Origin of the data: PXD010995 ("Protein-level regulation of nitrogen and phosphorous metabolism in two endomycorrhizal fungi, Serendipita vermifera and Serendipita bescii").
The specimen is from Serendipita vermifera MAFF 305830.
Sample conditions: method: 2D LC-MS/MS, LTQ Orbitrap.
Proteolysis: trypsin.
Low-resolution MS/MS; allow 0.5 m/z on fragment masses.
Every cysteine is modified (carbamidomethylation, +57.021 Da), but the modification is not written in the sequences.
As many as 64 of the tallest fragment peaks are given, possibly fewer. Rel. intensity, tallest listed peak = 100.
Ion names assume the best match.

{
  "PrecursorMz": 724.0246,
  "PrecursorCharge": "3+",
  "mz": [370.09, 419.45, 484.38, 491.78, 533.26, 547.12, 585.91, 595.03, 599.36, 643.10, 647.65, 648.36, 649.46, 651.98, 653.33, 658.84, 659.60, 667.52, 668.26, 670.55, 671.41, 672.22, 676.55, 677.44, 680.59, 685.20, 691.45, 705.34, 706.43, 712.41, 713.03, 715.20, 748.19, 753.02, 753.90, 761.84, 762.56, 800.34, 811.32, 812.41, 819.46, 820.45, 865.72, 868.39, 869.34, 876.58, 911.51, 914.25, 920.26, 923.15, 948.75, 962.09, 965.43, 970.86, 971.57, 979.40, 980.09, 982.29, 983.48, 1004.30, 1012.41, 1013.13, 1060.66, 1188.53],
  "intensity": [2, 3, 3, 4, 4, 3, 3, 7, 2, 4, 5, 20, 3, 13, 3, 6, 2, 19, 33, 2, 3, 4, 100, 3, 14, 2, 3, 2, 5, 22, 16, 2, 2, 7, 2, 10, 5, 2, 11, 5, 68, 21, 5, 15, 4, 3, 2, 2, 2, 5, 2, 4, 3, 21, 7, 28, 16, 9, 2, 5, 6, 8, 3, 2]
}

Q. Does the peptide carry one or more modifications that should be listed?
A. No reportable modification.

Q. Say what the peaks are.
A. 533.26 (y(5)+); 648.36 (y(6)+ +D); 811.32 (y(7)+ +Y); 868.39 (y(8)+ +G); 982.29 (y(9)+ +N); 491.78 (y(9)++); 676.55 (y(13)++); 979.40 (y(19)++); 691.45 (b(6)+); 1060.66 (b(11)+); 1188.53 (b(12)+ +Q); 595.03 (b(12)++); 651.98 (b(13)++ +N); 680.59 (b(14)++ +G); 761.84 (b(15)++ +Y); 876.58 (b(17)++ +DN); 1012.41 (b(20)++ +SGQ); 965.43 (y(9)-NH3+); 667.52 (y(13)-H2O++); 819.46 (b(8)+ or b(16)++); 649.46 (y(6)+ iso1); 812.41 (y(7)+ iso1); 869.34 (y(8)+ iso1); 983.48 (y(9)+ iso1)

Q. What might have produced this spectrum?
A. VIIDLHGAPGSQNGYDNSGQK [secure]